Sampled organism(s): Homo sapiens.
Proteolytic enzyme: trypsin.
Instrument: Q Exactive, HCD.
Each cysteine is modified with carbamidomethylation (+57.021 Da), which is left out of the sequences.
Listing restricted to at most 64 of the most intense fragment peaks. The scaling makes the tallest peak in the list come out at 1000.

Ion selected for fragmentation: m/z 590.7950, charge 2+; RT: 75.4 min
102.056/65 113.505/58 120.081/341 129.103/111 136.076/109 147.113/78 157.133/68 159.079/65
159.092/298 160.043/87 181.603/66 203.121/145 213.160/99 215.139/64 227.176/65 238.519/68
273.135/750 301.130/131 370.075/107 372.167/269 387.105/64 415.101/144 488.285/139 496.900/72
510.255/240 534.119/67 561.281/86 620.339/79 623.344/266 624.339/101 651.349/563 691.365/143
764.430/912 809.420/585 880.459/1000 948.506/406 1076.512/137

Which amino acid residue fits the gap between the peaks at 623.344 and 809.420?
gap=186.076; residue=tryptophan (W); residue mass=186.079

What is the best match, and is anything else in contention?
NWAWISFEK
Estimated confidence: 0.99

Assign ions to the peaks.
m/z 102.056: immonium E
m/z 120.081: immonium F
m/z 129.103: y1-H2O
m/z 147.113: y1
m/z 159.092: immonium W
m/z 273.135: a2
m/z 301.130: b2
m/z 372.167: b3
m/z 510.255: y4
m/z 623.344: y5
m/z 809.420: y6
m/z 880.459: y7

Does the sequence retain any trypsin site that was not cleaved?
Zero missed sites.